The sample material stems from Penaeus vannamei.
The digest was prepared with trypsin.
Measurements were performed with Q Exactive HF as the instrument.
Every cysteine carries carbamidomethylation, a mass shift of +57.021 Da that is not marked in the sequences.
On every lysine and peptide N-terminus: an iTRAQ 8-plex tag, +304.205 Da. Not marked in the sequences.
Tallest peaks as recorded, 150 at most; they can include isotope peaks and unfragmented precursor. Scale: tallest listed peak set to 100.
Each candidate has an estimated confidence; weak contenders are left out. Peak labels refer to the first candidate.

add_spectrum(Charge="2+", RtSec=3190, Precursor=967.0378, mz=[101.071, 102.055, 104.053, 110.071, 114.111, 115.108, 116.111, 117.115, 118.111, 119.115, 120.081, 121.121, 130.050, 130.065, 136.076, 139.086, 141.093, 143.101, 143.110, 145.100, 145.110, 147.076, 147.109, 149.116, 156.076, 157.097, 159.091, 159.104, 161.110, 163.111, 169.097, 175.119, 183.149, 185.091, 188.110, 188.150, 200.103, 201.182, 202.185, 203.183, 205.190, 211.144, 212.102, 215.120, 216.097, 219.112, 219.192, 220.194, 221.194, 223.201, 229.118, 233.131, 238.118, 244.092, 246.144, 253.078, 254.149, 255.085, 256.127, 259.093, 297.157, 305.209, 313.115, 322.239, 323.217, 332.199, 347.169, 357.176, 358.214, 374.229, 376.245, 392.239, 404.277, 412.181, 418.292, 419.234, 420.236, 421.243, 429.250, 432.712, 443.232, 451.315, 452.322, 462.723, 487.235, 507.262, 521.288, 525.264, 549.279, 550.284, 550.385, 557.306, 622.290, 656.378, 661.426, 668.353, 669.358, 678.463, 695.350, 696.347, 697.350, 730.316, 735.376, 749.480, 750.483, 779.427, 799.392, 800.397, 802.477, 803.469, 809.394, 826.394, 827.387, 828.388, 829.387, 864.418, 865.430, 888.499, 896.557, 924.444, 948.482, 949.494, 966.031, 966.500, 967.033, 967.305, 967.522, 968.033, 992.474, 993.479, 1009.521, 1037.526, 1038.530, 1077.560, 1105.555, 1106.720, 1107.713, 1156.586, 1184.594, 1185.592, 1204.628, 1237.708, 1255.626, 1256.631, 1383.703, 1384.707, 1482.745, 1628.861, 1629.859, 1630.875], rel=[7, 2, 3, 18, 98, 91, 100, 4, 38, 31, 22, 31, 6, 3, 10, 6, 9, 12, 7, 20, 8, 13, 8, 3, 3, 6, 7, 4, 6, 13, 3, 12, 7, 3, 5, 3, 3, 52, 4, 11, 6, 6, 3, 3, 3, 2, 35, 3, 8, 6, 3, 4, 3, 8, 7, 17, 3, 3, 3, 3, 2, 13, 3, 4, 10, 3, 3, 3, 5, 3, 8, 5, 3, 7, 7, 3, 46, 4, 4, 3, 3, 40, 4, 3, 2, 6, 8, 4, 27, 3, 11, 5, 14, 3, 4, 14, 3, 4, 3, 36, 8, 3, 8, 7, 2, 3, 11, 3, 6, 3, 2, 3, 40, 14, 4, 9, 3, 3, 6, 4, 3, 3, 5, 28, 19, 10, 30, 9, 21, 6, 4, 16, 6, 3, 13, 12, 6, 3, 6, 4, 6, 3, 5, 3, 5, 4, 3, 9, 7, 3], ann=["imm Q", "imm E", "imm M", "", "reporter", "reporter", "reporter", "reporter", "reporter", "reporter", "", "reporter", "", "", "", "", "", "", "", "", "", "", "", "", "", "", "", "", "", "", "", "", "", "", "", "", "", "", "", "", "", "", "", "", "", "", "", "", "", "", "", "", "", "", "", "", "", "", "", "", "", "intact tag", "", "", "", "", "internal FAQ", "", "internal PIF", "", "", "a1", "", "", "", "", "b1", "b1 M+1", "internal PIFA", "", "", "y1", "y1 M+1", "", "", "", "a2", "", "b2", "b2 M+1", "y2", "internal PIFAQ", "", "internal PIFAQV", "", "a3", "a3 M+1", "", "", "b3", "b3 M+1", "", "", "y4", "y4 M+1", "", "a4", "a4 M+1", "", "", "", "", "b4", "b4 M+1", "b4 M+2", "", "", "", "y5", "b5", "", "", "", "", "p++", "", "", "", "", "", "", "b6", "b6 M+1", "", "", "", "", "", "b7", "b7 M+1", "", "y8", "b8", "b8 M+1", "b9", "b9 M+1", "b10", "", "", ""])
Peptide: DEFMPIFAQVK
Conf.: 99%
Modified residues: only the fixed ones
Monoisotopic mass: 1932.0640 Da
Backbone bonds with an ion: 10 of 10
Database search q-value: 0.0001
Source protein: Myosin light chain (C7M84_006026, A0A3R7M961)
Residues: 66-76
Observed mass: 1932.061 Da
Peptide ends: one end was not made by the enzyme
Order taken from the database: none